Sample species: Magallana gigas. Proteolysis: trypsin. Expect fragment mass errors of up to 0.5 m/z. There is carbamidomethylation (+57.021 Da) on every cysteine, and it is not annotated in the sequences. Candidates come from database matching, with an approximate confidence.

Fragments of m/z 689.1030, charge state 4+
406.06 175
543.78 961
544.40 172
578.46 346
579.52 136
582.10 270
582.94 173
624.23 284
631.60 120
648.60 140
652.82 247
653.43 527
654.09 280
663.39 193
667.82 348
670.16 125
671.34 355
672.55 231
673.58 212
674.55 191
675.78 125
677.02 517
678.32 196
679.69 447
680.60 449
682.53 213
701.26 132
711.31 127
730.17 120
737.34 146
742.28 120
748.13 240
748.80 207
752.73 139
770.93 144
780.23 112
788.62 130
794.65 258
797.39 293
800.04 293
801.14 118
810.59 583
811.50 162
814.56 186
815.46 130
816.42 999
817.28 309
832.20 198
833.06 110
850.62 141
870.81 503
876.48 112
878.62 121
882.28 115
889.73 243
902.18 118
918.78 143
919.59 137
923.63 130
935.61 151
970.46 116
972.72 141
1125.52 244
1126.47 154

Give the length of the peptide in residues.
Its length is 24 residues.

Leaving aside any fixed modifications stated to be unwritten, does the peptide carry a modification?
No.

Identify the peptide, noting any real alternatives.
SGYGFINRDDTKEDVFVHQTAIIK (confidence 99%)

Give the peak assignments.
- 406.06: y7++
- 543.78: y14+++
- 578.46: y10++
- 800.04: b14++
- 810.59: y7
- 811.50: y7 iso1
- 816.42: y21+++
- 870.81: y22+++
- 972.72: b17++
- 1125.52: b10
- 1126.47: b10 iso1